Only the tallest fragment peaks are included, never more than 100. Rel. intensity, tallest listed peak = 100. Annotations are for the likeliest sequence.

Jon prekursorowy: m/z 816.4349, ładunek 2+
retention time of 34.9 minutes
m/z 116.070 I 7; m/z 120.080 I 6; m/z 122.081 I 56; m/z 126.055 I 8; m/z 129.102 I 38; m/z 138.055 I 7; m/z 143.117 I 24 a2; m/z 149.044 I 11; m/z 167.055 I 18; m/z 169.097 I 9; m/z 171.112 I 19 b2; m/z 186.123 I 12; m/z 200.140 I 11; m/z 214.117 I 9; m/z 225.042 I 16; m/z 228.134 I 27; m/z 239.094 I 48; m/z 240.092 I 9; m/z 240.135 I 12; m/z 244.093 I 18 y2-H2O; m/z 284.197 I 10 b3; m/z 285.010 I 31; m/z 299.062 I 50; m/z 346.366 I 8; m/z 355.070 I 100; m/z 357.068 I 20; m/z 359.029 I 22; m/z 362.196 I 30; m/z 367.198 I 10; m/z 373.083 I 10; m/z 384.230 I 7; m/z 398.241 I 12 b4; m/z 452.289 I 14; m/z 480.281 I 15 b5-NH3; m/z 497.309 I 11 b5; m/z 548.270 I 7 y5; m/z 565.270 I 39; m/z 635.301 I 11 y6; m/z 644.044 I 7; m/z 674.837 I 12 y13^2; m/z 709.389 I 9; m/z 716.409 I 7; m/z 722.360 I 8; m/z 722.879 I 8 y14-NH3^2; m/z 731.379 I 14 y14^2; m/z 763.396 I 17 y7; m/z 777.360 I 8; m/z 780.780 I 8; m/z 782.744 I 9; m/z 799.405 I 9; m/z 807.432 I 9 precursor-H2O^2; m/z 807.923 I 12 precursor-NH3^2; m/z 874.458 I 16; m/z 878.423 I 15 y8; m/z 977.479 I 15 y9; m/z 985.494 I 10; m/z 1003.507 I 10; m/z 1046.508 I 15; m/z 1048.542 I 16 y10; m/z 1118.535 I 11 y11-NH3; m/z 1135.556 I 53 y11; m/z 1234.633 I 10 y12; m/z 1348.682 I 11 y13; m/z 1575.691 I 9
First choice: GILNVSAVDKSTGKEN [secure]
Mods: none | Elemental formula: C68H118N20O26 | Theoretical neutral mass: 1630.8526 Da | Protein match: Heat shock cognate 71 kDa protein (HSPA8, P11142) | Location: 484-499 | Taxon: Homo sapiens | Observed mass: 1630.855 Da

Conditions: Sample organism: Homo sapiens. Sample details: material: EBV-transformed B cell line, HLA-DQ peptidome. Protease treatment was omitted before the peptides were measured. Instrument and fragmentation method: Q Exactive, HCD.